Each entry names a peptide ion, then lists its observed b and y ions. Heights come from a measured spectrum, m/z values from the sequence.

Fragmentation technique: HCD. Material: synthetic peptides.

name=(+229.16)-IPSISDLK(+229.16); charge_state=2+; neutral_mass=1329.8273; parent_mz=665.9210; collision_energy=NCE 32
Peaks
(343.254, 78)(b(1)) (376.276, 7)(y(1)) (489.360, 26)(y(2))
(494.797, 8)(y(7)^2) (527.339, 2)(b(3)) (604.387, 4)(y(3))
(640.423, 3)(b(4)) (691.419, 9)(y(4)) (727.455, 1)(b(5))
(804.503, 3)(y(5)) (842.482, 13)(b(6)) (891.535, 4)(y(6))
(955.566, 2)(b(7)) (988.588, 100)(y(7))
$$$$

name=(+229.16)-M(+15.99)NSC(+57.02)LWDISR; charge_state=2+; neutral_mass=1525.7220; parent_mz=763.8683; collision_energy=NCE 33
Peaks
(175.119, 37)(y(1)) (262.151, 9)(y(2)) (375.235, 100)(y(3))
(377.206, 6)(b(1)) (490.262, 8)(y(4)) (491.249, 3)(b(2))
(578.281, 2)(b(3)) (676.341, 6)(y(5)) (738.311, 5)(b(4))
(789.425, 5)(y(6)) (851.395, 10)(b(5)) (949.456, 4)(y(7))
(1036.488, 5)(y(8)) (1037.475, 6)(b(6)) (1150.531, 14)(y(9))
(1152.502, 10)(b(7))
$$$$

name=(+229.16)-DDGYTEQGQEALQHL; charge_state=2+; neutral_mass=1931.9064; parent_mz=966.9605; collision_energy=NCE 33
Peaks
(269.161, 100)(y(2)) (345.197, 14)(b(1)) (397.219, 13)(y(3))
(460.224, 35)(b(2)) (510.303, 9)(y(4)) (581.341, 6)(y(5))
(680.309, 16)(b(4)) (710.383, 7)(y(6)) (781.357, 19)(b(5))
(901.413, 17)(b(14)^2) (910.399, 46)(b(6)) (1038.458, 35)(b(7))
(1095.479, 14)(b(8)) (1223.538, 13)(b(9)) (1352.580, 23)(b(10))
(1423.617, 36)(b(11)) (1536.702, 20)(b(12)) (1664.760, 19)(b(13))
$$$$

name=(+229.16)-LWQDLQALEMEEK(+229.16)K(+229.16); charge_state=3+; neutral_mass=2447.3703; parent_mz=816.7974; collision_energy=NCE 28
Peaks
(343.254, 77)(b(1)) (367.270, 55)(y(2)^2) (376.276, 32)(y(1))
(431.792, 36)(y(3)^2) (496.313, 14)(y(4)^2) (529.334, 23)(b(2))
(561.833, 64)(y(5)^2) (626.355, 14)(y(6)^2) (657.392, 14)(b(3))
(682.897, 14)(y(7)^2) (718.415, 18)(y(8)^2) (733.534, 9)(y(2))
(772.419, 59)(b(4)) (782.444, 18)(y(9)^2) (838.987, 100)(y(10)^2)
(862.576, 9)(y(3)) (885.503, 14)(b(5)) (896.500, 18)(y(11)^2)
(960.529, 23)(y(12)^2) (991.619, 9)(y(4)) (1013.562, 9)(b(6))
(1037.058, 9)(b(13)^2) (1053.569, 41)(y(13)^2) (1084.599, 9)(b(7))
(1122.659, 9)(y(5)) (1326.725, 9)(b(9))
$$$$

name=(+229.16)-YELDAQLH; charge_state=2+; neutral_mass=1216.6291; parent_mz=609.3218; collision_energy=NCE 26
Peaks
(156.077, 100)(y(1)) (269.161, 27)(y(2)) (393.234, 2)(b(1))
(397.219, 2)(y(3)) (468.257, 13)(y(4)) (522.276, 6)(b(2))
(635.360, 5)(b(3)) (696.367, 1)(y(6)) (750.387, 38)(b(4))
(821.424, 17)(b(5)) (825.410, 1)(y(7)) (949.483, 69)(b(6))
(1062.567, 68)(b(7))
$$$$

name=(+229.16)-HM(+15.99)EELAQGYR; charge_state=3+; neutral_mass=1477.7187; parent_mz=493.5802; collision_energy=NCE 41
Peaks
(175.119, 27)(y(1)) (184.118, 18)(b(1)^2) (257.636, 39)(b(2)^2)
(322.157, 41)(b(3)^2) (338.182, 5)(y(2)) (367.229, 100)(b(1))
(386.678, 24)(b(4)^2) (395.204, 27)(y(3)) (443.221, 3)(b(5)^2)
(514.265, 11)(b(2)) (523.262, 29)(y(4)) (594.299, 56)(y(5))
(643.307, 9)(b(3)) (707.383, 26)(y(6)) (772.350, 12)(b(4))
(836.426, 8)(y(7)) (885.434, 1)(b(5)) (965.469, 3)(y(8))
$$$$

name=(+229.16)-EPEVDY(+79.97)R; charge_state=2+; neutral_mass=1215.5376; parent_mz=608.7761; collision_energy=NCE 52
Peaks
(175.119, 49)(y(1)) (359.213, 49)(b(1)) (418.149, 100)(y(2))
(456.266, 10)(b(2)) (533.176, 3)(y(3)) (585.308, 19)(b(3))
(632.244, 4)(y(4)) (684.377, 1)(b(4)) (799.404, 2)(b(5))
(858.339, 4)(y(6))
$$$$

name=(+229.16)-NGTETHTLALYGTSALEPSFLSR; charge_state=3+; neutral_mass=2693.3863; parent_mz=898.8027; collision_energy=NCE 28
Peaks
(175.119, 2)(y(1)) (262.151, 2)(y(2)) (375.235, 2)(y(3))
(435.219, 9)(b(6)^2) (485.743, 31)(b(7)^2) (542.285, 26)(b(8)^2)
(577.804, 100)(b(9)^2) (631.325, 4)(b(4)) (634.346, 46)(b(10)^2)
(706.388, 26)(y(6)) (715.878, 18)(b(11)^2) (732.373, 4)(b(5))
(744.388, 9)(b(12)^2) (794.912, 8)(b(13)^2) (835.431, 11)(y(7))
(838.428, 3)(b(14)^2) (869.431, 2)(b(6)) (873.947, 5)(b(15)^2)
(930.489, 6)(b(16)^2) (948.515, 13)(y(8)) (995.010, 11)(b(17)^2)
(1019.552, 8)(y(9)) (1106.584, 13)(y(10)) (1154.600, 2)(b(9))
(1207.632, 10)(y(11)) (1264.653, 29)(y(12)) (1427.717, 18)(y(13))
(1540.801, 7)(y(14)) (1611.838, 3)(y(15))
$$$$

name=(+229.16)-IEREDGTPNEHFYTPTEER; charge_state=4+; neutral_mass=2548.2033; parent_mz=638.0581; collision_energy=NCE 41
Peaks
(175.119, 100)(y(1)) (304.162, 45)(y(2)) (314.703, 8)(b(3)^2)
(343.254, 28)(b(1)) (379.224, 8)(b(4)^2) (433.204, 5)(y(3))
(436.737, 65)(b(5)^2) (465.248, 18)(b(6)^2) (472.297, 25)(b(2))
(515.772, 46)(b(7)^2) (534.252, 8)(y(4)) (564.298, 7)(b(8)^2)
(621.320, 69)(b(9)^2) (628.398, 5)(b(3)) (631.305, 37)(y(5))
(685.841, 35)(b(10)^2) (732.352, 10)(y(6)) (757.441, 6)(b(4))
(872.468, 14)(b(5)) (895.416, 24)(y(7)) (929.489, 6)(b(6))
(1030.537, 8)(b(7)) (1042.484, 16)(y(8)) (1241.632, 11)(b(9))
$$$$

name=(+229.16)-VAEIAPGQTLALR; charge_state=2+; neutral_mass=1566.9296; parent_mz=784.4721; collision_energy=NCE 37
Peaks
(175.119, 27)(y(1)) (288.203, 3)(y(2)) (329.239, 43)(b(1))
(359.240, 4)(y(3)) (400.276, 22)(b(2)) (472.324, 5)(y(4))
(529.318, 76)(b(3)) (573.372, 3)(y(5)) (642.402, 47)(b(4))
(701.430, 2)(y(6)) (713.440, 100)(b(5)) (758.452, 5)(y(7))
(810.492, 2)(b(6)) (855.505, 66)(y(8)) (867.514, 7)(b(7))
(926.542, 50)(y(9)) (995.572, 10)(b(8)) (1039.626, 41)(y(10))
(1096.620, 8)(b(9)) (1168.668, 27)(y(11)) (1209.704, 4)(b(10))
(1239.706, 82)(y(12)) (1280.741, 6)(b(11)) (1393.825, 10)(b(12))
$$$$

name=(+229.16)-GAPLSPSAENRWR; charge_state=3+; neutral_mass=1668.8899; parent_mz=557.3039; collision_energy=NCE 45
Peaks
(175.119, 39)(y(1)) (287.192, 16)(b(1)) (316.175, 6)(y(4)^2)
(358.229, 100)(b(2)) (361.198, 9)(y(2)) (416.215, 1)(y(6)^2)
(455.282, 12)(b(3)) (459.731, 1)(y(7)^2) (508.257, 6)(y(8)^2)
(517.299, 2)(y(3)) (551.773, 4)(y(9)^2) (568.366, 22)(b(4))
(631.342, 3)(y(4)) (655.398, 10)(b(5)) (656.841, 5)(y(11)^2)
(831.422, 1)(y(6)) (918.454, 2)(y(7)) (1015.507, 5)(y(8))
(1102.539, 2)(y(9)) (1215.623, 1)(y(10))
$$$$